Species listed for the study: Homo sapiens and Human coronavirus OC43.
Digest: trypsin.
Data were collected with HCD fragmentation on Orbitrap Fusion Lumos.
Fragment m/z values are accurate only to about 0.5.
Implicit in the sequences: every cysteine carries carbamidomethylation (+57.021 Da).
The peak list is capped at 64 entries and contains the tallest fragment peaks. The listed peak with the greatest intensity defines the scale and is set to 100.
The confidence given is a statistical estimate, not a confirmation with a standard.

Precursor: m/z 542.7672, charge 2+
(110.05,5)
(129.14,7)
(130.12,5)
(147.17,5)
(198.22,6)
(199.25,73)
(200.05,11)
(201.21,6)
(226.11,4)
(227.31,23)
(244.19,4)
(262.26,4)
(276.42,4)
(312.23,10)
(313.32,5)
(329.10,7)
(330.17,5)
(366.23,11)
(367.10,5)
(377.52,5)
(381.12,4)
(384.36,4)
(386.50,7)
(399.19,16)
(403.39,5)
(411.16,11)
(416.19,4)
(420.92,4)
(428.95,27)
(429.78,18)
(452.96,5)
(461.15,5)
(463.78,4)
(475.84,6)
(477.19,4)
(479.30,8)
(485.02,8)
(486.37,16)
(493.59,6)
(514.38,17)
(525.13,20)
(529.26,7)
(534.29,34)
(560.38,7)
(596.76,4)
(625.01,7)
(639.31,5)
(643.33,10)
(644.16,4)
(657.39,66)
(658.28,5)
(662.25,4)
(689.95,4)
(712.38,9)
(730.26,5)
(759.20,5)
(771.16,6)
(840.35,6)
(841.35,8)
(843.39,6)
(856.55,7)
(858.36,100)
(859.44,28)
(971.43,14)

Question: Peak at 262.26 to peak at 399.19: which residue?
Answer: A residue mass of 137.06, that of histidine (H), matches the observed gap of 136.93.

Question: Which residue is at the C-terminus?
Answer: It is lysine (K).

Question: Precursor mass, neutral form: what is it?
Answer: Taking the proton mass 1.00728 off the m/z and then multiplying by 2 gives 1083.520 Da.

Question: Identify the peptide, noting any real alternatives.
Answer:
1) LLSQEDHDK: confident, 99%

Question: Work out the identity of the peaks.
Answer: 147.17 y1, 262.26 y2, 399.19 y3, 514.38 y4, 643.33 y5, 858.36 y7, 971.43 y8, 486.37 y8^2, 227.31 b2, 129.14 y1-18, 244.19 y2-18, 381.12 y3-18, 840.35 y7-18, 841.35 y7-17, 199.25 a2, 110.05 H immonium, 644.16 y5 M+1, 859.44 y7 M+1

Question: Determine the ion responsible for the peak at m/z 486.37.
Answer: The identity of the m/z 486.37 peak is y8^2: the last 8 residues (LSQEDHDK), charge 2+.

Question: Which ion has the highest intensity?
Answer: m/z 858.36 corresponds to y7, i.e. the last 7 residues (SQEDHDK), charge 1+.